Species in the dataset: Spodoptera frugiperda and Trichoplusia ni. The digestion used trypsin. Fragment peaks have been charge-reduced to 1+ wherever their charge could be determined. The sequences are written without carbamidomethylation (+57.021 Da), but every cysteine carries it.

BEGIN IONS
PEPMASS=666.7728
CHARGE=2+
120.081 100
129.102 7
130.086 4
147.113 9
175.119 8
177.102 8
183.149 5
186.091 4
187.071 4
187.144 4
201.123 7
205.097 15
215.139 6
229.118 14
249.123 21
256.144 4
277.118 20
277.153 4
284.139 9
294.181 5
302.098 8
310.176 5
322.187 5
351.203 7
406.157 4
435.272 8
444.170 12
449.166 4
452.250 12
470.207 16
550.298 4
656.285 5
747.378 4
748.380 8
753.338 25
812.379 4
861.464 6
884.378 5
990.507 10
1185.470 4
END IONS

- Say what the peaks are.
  {"F immonium": 120.081, "y(1)-H2O": 129.102, "y(1)-NH3": 130.086, "y(1)": 147.113, "a(2)": 177.102, "internal GE": 187.071, "b(2)": 205.097, "internal PW-CO": 256.144, "internal PW": 284.139, "internal GED": 302.098, "y(2)": 310.176, "internal PWC": 444.170, "b(4)": 449.166, "y(3)": 470.207, "y(4)": 656.285, "y(5)": 753.338, "y(6)": 884.378, "y(9)": 1185.470}

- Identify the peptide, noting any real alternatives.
  FGEDMPWCYK
Est. probability: 0.99
Next best: n/a